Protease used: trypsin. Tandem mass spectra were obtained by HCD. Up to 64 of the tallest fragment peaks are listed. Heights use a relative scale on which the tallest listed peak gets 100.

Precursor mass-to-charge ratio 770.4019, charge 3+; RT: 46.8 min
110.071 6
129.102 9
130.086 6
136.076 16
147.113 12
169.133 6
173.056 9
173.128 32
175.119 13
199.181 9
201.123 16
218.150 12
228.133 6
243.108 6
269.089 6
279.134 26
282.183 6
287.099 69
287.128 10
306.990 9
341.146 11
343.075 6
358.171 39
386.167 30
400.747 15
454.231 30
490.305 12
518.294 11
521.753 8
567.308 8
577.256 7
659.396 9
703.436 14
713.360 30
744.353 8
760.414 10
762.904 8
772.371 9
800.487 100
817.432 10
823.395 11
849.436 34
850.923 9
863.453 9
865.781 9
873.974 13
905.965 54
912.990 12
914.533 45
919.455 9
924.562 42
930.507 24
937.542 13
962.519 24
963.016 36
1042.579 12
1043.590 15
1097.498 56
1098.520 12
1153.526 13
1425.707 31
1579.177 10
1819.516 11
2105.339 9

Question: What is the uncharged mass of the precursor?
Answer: Result 2308.184 Da; calc: (m/z − 1.00728) × 3.

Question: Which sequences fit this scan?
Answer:
- DGNVLLDEM[Oxidation]QIQHPTASLIAK (0.99)

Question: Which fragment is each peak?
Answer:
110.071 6 immonium H
129.102 9 y1-H2O
130.086 6 y1-NH3
136.076 16 ?
147.113 12 y1
169.133 6 ?
173.056 9 b2
173.128 32 ?
175.119 13 ?
199.181 9 ?
201.123 16 y2-NH3
218.150 12 y2
228.133 6 ?
243.108 6 ?
269.089 6 b3-H2O
279.134 26 ?
282.183 6 ?
287.099 69 b3
287.128 10 ?
306.990 9 ?
341.146 11 ?
343.075 6 ?
358.171 39 a4
386.167 30 b4
400.747 15 y8^2
454.231 30 ?
490.305 12 ?
518.294 11 ?
521.753 8 ?
567.308 8 ?
577.256 7 ?
659.396 9 ?
703.436 14 y7
713.360 30 ?
744.353 8 ?
760.414 10 ?
762.904 8 ?
772.371 9 ?
800.487 100 y8
817.432 10 y15-CH4SO^2
823.395 11 ?
849.436 34 y15^2
850.923 9 ?
863.453 9 ?
865.781 9 ?
873.974 13 y16-CH4SO^2
905.965 54 y16^2
912.990 12 ?
914.533 45 ?
919.455 9 ?
924.562 42 ?
930.507 24 ?
937.542 13 y9
962.519 24 y17^2
963.016 36 y17^2 13C
1042.579 12 ?
1043.590 15 ?
1097.498 56 ?
1098.520 12 ?
1153.526 13 ?
1425.707 31 ?
1579.177 10 ?
1819.516 11 ?
2105.339 9 ?